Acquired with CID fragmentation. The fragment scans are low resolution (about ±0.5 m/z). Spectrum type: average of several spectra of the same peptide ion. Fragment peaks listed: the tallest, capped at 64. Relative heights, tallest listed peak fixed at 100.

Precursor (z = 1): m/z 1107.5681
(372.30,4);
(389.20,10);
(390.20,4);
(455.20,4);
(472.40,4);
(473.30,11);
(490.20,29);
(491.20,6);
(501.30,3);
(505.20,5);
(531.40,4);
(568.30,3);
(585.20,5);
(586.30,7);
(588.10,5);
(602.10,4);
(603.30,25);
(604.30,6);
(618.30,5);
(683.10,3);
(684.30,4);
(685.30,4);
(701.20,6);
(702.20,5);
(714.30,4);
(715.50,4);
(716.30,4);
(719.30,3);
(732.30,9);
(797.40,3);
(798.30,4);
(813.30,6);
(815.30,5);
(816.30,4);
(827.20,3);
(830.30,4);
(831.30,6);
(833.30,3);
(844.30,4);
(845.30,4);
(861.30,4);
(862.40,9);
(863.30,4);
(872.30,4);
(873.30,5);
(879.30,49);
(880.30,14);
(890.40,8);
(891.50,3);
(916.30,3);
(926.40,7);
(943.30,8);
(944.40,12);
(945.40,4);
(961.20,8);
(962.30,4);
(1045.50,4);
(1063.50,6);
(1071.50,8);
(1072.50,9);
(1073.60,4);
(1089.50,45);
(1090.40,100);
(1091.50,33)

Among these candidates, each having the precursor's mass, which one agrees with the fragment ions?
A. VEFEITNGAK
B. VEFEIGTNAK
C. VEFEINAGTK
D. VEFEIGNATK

Answer: A, VEFEITNGAK. b and y ions matched: 11 for A, 8 for B, 7 for C and 7 for D.

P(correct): 99%
Annotated peaks: prec-NH3 1090.40; y8 879.30; prec-H2O 1089.50; y5 490.20; y6 603.30; y8 M+1 880.30; b9-NH3 944.40; y4 389.20; a8 or y8-NH3 862.40; y7 732.30; b9-H2O 943.30; b8 890.40; y6 M+1 604.30; y5 M+1 491.20; b9-NH3 M+1 945.40; b8 M+1 891.50